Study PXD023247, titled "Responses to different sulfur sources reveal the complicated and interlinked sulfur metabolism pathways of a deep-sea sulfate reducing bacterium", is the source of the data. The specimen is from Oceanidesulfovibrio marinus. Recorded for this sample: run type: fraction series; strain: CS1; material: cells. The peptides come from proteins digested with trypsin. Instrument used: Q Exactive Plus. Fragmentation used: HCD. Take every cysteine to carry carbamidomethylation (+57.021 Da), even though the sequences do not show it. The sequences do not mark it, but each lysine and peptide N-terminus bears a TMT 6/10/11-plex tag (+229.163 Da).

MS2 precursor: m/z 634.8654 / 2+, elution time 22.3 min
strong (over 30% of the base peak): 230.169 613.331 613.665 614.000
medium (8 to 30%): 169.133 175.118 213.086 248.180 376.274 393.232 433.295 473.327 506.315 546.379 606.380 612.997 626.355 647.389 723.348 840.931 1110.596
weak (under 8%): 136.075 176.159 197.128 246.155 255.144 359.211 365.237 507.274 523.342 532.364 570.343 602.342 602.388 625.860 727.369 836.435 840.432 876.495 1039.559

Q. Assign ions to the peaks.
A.
y1 +K: 376.274
y2 +G: 433.295
y3 +I: 546.379
y6 +NTD: 876.495
b1 +Y: 393.232
b2 +N: 507.274
b4 +TD: 723.348
b5 +I: 836.435
a1: 365.237
precursor-H2O++: 625.860
precursor-NH3++: 626.355
Y immonium: 136.075
cleaved tag: 230.169

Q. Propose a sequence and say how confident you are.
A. YNTDIGK (firm, 99%)

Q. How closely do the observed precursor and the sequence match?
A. The m/z should be 634.8662 in theory, so the error is -1.2 ppm.

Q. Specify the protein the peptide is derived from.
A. Flagellar biosynthesis protein FlgA (DQK91_14345, A0A6P1ZDE8), residues 67 to 73.